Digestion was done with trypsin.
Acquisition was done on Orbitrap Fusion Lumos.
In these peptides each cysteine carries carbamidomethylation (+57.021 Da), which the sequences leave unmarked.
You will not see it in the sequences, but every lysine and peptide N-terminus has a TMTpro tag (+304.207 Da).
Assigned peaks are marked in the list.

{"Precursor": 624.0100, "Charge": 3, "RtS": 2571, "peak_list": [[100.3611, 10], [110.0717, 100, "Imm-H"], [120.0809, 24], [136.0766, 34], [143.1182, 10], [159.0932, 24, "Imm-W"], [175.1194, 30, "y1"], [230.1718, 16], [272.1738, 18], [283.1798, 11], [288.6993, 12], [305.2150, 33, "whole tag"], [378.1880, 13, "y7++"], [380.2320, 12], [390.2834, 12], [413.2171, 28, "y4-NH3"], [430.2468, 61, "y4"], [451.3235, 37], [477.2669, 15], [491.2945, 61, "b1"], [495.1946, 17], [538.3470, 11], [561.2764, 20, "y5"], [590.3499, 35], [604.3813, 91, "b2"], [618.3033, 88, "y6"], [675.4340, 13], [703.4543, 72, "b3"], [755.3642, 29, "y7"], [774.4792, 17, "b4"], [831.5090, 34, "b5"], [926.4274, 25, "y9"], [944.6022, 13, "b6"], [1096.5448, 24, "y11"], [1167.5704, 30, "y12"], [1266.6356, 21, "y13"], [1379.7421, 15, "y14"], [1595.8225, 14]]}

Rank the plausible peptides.
WLVAGLGNHGMPGTR
Confidence: very strong
Other candidates: none in contention

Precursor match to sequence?
Theory gives m/z 624.0074; the error is then +4.1 ppm.

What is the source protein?
Probable peptidyl-tRNA hydrolase (Ptrh1, Q8BW00), residues 21 to 35.

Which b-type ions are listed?
b1, b2, b3, b4, b5 and b6.